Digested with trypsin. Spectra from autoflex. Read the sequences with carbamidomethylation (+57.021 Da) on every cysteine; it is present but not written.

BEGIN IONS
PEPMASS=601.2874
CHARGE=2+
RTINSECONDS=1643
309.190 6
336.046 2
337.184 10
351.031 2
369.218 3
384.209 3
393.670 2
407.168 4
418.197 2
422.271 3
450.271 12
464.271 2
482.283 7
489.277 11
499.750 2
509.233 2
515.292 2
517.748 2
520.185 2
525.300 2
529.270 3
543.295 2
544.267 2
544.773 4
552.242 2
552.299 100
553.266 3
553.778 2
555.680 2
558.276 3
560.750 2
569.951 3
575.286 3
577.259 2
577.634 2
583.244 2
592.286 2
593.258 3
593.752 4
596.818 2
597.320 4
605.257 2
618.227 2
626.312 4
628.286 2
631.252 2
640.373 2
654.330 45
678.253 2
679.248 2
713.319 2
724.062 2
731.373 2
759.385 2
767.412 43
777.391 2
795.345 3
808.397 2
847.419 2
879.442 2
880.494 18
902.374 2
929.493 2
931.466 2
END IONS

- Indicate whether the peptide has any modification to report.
  Yes. On the peptide: phosphorylation on S2.

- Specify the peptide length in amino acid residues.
  It contains 11 residues.

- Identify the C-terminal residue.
  R, arginine.

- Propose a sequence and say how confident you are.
  GS(+79.97)PLLGDHAVR [0.99]

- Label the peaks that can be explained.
  y4 = 482.283 | y6 = 654.330 | y7 = 767.412 | y7++ = 384.209 | y8 = 880.494 | y9++ = 489.277 | y4-H2O = 464.271 | b4-H3PO4 = 337.184 | b5-H3PO4 = 450.271 | parent-H3PO4++ = 552.299 | parent-H2O++ = 592.286

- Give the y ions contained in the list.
  y4, y6, y7, y8 and y9.

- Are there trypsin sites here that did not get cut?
  None.

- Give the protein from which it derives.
  Protein FAM117A (FAM117A, Q9C073), residues 177 to 187.

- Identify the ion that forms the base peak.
  m/z 552.299 represents parent-H3PO4++, namely the whole peptide after loss of phosphoric acid.